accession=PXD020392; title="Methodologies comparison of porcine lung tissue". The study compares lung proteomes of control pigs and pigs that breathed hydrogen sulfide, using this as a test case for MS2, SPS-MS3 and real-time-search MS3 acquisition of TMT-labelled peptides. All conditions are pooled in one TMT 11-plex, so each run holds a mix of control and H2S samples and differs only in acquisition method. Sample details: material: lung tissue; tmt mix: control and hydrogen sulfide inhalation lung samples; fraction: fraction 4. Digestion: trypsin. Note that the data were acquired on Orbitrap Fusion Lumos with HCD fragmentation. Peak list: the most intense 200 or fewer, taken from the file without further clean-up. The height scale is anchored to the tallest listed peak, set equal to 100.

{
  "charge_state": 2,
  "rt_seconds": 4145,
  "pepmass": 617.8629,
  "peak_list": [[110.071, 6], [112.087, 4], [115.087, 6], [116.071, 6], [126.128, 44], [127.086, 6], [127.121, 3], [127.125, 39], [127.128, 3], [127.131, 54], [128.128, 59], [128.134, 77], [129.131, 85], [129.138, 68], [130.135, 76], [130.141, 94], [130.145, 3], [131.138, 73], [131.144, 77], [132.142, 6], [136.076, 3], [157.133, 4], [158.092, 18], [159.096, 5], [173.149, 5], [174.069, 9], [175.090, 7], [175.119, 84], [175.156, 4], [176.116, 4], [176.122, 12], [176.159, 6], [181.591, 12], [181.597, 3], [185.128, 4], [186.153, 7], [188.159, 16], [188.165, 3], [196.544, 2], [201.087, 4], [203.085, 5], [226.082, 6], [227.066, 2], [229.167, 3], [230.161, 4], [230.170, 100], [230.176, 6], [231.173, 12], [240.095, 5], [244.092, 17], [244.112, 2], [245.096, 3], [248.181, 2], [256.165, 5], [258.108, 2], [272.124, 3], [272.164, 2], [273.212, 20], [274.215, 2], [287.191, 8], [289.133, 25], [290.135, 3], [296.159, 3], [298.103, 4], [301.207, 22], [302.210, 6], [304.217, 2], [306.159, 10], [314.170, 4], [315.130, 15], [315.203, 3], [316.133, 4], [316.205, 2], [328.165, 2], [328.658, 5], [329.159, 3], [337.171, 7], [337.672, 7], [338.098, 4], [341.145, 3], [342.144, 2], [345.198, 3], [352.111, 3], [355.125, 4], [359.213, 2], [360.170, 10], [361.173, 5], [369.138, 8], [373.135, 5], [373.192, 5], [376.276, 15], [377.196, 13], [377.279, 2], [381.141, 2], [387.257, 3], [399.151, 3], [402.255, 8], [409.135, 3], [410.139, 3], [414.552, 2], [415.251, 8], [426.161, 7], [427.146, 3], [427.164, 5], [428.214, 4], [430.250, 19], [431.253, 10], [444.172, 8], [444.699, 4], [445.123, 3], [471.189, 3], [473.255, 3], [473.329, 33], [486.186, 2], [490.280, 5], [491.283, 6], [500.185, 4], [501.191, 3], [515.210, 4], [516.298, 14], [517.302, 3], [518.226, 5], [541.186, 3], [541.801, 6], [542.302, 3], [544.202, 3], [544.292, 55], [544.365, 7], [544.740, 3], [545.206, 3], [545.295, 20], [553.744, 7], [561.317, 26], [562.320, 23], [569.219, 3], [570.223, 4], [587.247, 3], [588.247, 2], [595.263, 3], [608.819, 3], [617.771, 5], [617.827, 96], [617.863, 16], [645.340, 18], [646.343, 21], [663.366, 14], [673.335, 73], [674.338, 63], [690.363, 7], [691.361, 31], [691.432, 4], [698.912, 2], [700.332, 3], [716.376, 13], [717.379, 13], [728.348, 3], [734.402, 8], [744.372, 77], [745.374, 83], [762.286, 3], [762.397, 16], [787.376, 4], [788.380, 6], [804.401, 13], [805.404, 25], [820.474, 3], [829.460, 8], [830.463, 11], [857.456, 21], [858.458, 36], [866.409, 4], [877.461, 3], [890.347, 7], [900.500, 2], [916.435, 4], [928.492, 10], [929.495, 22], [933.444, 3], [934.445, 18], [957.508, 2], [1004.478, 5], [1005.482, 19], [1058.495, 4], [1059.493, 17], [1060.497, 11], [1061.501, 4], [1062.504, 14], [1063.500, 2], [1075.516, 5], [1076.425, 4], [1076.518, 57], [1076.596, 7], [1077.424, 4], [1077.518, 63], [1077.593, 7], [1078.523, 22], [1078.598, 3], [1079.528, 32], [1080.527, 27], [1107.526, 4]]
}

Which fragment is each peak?
126.128: tag reporter
127.121: tag reporter
127.125: tag reporter
127.128: tag reporter
127.131: tag reporter
128.128: tag reporter
128.134: tag reporter
129.131: tag reporter
129.138: tag reporter
130.135: tag reporter
130.141: tag reporter
130.145: tag reporter
131.138: tag reporter
131.144: tag reporter
132.142: tag reporter iso1
230.170: cleaved tag
231.173: cleaved tag iso1
287.191: b1
376.276: y1
377.279: y1 iso1
387.257: a2
415.251: b2
473.329: y2
516.298: a3
517.302: a3 iso1
544.292: b3
544.365: y3
617.863: parent^2
663.366: a4
691.361: b4
691.432: y4
734.402: a5
745.374: b5-17
762.397: b5
820.474: y5

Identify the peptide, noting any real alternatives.
(tmt)-GQEFAPK(tmt)
Est. probability: 0.99
Apparently also in the isolation window: (tmt)-AENEALAMR, charge 2, m/z 617.33; its peaks: y1 175.119, y2 306.159, y3 377.196, b2 430.250, y4 490.280, y5 561.317, b4 673.335, y6 690.363, b5 744.372, y7 804.401, b6 857.456, b7 928.492, y8 933.444